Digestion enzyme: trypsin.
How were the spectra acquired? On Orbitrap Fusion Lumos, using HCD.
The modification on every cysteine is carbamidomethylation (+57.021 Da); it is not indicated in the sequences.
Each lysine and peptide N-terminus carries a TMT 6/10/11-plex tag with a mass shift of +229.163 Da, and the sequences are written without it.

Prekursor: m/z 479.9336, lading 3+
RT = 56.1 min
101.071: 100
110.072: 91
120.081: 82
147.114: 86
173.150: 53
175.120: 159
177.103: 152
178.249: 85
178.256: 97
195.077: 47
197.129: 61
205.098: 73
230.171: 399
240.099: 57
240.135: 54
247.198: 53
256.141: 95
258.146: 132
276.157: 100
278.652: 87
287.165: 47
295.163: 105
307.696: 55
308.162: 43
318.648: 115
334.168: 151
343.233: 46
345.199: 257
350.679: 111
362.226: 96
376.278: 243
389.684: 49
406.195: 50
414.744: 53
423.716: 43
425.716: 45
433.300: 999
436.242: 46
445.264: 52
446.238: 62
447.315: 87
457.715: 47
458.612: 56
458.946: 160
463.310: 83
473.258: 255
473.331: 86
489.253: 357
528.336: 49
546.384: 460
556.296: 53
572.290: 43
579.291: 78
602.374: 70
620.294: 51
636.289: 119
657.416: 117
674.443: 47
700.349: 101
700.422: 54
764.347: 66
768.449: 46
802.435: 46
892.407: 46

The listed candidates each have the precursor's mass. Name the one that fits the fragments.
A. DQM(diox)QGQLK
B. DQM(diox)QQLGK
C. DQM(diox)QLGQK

Option B.

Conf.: 90%
Interpreted peaks:
mz,ion
433.30,y2+
546.38,y3+
230.17,whole tag
345.20,b1+
473.26,b2+
376.28,y1+
636.29,b3+
657.42,y4-NH3+
101.07,imm(Q)
764.35,b4+
445.26,a2+
674.44,y4+
892.41,b5+